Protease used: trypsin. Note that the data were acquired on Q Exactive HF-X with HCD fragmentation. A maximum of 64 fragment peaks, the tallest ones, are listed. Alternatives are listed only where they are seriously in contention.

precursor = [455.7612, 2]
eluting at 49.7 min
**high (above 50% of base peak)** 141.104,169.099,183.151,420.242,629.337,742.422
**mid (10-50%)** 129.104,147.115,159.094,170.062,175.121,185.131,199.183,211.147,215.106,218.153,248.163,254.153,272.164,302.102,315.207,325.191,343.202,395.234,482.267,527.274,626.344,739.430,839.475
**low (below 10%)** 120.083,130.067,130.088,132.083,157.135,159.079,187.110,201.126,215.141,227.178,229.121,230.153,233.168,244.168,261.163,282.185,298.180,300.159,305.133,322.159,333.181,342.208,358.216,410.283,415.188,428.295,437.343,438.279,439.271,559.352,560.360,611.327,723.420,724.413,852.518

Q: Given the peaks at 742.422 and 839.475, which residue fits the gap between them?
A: With a residue mass of 97.053, proline (P) matches the gap of 97.053.

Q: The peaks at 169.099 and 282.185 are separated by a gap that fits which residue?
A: It works out to 113.086, which fits leucine or isoleucine (L/I) (residue mass 113.084).

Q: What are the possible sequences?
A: APIFSFTK [0.99]

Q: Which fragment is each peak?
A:
120.083 → Imm-F
129.104 → y1-18
130.088 → y1-17
141.104 → a2
147.115 → y1
169.099 → b2
183.151 → internal-PI-28
211.147 → internal-PI
230.153 → y2-18
233.168 → internal-IF-28
248.163 → y2
261.163 → internal-IF
282.185 → b3
358.216 → internal-PIF
395.234 → y3
420.242 → y7^2+
482.267 → y4
611.327 → y5-18
629.337 → y5
724.413 → y6-18
742.422 → y6
839.475 → y7
Likely also present: VDADLIIVGAHSR [z=3] - y1 175.121, b2 215.106, y5 527.274, y6 626.344, y7 739.430, y8 852.518